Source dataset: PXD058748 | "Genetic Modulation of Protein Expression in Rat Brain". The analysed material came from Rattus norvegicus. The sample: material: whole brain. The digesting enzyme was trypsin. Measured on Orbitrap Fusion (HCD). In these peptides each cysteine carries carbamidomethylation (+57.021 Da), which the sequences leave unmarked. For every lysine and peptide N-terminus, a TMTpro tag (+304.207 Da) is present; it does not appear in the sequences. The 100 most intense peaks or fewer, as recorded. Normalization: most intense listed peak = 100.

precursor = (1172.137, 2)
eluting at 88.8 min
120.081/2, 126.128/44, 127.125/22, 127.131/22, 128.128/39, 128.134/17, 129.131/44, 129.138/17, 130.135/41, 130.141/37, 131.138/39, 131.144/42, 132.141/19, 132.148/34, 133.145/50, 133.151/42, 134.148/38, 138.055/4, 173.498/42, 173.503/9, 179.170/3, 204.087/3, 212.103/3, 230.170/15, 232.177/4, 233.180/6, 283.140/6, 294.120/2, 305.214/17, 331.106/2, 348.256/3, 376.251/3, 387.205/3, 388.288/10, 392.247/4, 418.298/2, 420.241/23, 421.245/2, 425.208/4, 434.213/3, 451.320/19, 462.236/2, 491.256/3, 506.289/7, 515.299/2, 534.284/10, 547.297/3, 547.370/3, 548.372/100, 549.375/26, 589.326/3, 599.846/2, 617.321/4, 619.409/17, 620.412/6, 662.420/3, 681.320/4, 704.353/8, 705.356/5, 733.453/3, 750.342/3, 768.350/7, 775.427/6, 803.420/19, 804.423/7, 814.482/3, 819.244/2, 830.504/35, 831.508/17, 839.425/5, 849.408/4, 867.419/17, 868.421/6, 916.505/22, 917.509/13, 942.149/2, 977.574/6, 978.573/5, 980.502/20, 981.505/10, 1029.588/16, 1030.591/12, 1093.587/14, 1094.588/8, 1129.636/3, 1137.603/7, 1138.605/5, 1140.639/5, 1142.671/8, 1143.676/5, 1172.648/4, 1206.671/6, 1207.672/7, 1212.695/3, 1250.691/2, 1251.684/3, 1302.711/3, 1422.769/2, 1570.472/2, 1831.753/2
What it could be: {"DNM(ox)SVILICFPNAPK": 0.99}
Theoretical neutral mass: 2342.2624 Da | Bond coverage: 14 of 14 | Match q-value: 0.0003 | Protein: Protein phosphatase 1A (Ppm1a, P20650) | Residues: 282-296 | Species: Rattus norvegicus | Observed mass: 2342.259 Da
Ion assignments:
| m/z | ion |
|---|---|
| 451.32 | y1 |
| 548.37 | y2 |
| 619.41 | y3 |
| 733.45 | y4 |
| 830.50 | y5 |
| 977.57 | y6 |
| 1137.60 | y7 |
| 1250.69 | y8 |
| 420.24 | b1 |
| 534.28 | b2 |
| 681.32 | b3 |
| 768.35 | b4 |
| 867.42 | b5 |
| 980.50 | b6 |
| 1093.59 | b7 |
| 1206.67 | b8 |
| 617.32 | b3-CH4SO |
| 704.35 | b4-CH4SO |
| 750.34 | b4-H2O |
| 803.42 | b5-CH4SO |
| 849.41 | b5-H2O |
| 916.51 | b6-CH4SO |
| 1029.59 | b7-CH4SO |
| 1142.67 | b8-CH4SO |
| 1302.71 | b9-CH4SO |
| 392.25 | a1 |
| 506.29 | a2 |
| 839.43 | a5 |
| 212.10 | internal PN |
| 283.14 | internal PNA |
| 387.21 | internal LIC |
| 120.08 | imm F |
| 305.21 | whole tag |
| 126.13 | reporter |
| 127.13 | reporter |
| 127.13 | reporter |
| 128.13 | reporter |
| 128.13 | reporter |
| 129.13 | reporter |
| 129.14 | reporter |
| 130.14 | reporter |
| 130.14 | reporter |
| 131.14 | reporter |
| 131.14 | reporter |
| 132.14 | reporter |
| 132.15 | reporter |
| 133.15 | reporter |
| 133.15 | reporter |
| 134.15 | reporter |
| 421.25 | b1 13C |
| 549.38 | y2 13C |
| 620.41 | y3 13C |
| 705.36 | b4-CH4SO 13C |
| 804.42 | b5-CH4SO 13C |
| 831.51 | y5 13C |
| 868.42 | b5 13C |
| 917.51 | b6-CH4SO 13C |
| 978.57 | y6 13C |
| 981.51 | b6 13C |
| 1030.59 | b7-CH4SO 13C |
| 1094.59 | b7 13C |
| 1138.61 | y7 13C |
| 1143.68 | b8-CH4SO 13C |
| 1207.67 | b8 13C |
| 1251.68 | y8 13C |